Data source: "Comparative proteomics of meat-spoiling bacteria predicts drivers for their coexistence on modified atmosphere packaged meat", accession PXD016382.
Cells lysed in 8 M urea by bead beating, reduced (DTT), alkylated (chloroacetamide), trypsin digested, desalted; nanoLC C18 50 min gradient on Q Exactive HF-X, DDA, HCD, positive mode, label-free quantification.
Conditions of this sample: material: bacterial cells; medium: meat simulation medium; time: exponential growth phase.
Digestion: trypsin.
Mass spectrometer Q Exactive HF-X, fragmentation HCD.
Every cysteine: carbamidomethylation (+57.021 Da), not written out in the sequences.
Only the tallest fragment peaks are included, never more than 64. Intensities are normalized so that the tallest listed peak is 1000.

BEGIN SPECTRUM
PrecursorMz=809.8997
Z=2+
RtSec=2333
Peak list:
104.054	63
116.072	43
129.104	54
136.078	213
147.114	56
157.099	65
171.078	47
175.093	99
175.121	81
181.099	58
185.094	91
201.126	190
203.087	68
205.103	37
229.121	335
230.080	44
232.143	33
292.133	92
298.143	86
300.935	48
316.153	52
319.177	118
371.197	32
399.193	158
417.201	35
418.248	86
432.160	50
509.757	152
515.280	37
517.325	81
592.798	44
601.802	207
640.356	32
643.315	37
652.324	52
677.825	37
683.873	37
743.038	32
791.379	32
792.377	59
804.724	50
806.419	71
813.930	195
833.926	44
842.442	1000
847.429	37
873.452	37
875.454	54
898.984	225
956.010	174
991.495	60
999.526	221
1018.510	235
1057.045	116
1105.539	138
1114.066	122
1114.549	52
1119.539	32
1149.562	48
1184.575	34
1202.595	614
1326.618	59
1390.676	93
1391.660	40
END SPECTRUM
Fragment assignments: 175.12: y1 +R; 232.14: y2 +G; 319.18: y3 +S; 418.25: y4 +V; 806.42: y7 +AW[Dioxidation]V; 1018.51: y9 +PD; 509.76: y9++; 1105.54: y10 +S; 1202.60: y11 +P; 601.80: y11++; 652.32: y12++ +T; 1390.68: y13 +S; 229.12: b2 +VE; 316.15: b3 +S; 417.20: b4 +T; 1184.58: y11-H2O; 592.80: y11-H2O++; 643.32: y12-H2O++; 298.14: b3-H2O; 399.19: b4-H2O; 201.13: a2; 157.10: int PS-CO; 185.09: int PS
Top candidate: VESTPSPDAW[Dioxidation]VVSGR 0.85
Modified residues: dioxidation on W10; Organism: Carnobacterium divergens